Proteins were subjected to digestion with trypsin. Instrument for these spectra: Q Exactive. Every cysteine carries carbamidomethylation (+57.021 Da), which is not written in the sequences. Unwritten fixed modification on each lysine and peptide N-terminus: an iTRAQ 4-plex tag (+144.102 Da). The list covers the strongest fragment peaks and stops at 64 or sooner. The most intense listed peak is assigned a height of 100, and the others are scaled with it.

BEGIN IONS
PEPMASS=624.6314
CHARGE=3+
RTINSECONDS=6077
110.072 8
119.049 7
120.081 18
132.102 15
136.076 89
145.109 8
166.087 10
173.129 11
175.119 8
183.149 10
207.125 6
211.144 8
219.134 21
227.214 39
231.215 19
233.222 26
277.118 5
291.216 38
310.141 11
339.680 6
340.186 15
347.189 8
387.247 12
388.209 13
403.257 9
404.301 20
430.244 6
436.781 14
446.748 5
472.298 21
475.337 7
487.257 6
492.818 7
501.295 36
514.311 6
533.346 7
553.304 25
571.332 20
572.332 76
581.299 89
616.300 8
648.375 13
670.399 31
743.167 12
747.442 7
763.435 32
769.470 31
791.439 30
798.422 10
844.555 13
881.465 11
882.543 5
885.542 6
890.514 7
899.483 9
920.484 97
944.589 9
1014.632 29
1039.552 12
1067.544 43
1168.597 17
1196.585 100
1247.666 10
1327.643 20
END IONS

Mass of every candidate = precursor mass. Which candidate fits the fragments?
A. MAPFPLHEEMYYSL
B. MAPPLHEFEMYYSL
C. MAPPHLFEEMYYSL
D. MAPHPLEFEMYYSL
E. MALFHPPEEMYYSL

Answer: D, MAPHPLEFEMYYSL.

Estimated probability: 99%
Identified fragments: immonium H = 110.072, immonium F = 120.081, y1 = 132.102, immonium Y = 136.076, tag ion = 145.109, internal-PL-CO = 183.149, internal-PL = 211.144, y2 = 219.134, internal-EF = 277.118, b5++ = 339.680, internal-PLE = 340.186, b2 = 347.189, internal-PLEF = 487.257, a4 = 553.304, b4 = 581.299, internal-PLEFE = 616.300, b6 = 791.439, b7 = 920.484, a8 = 1039.552, b8 = 1067.544, a9 = 1168.597, b9 = 1196.585, b10 = 1327.643
Another precursor seems to contribute: GIQAGVVLVSGAEAAIK (3+, m/z 624.38): y1 = 291.216, y2 = 404.301, y3 = 475.337, b4 = 514.311, b5 = 571.332, b6 = 670.399, b7 = 769.470, y8 = 890.514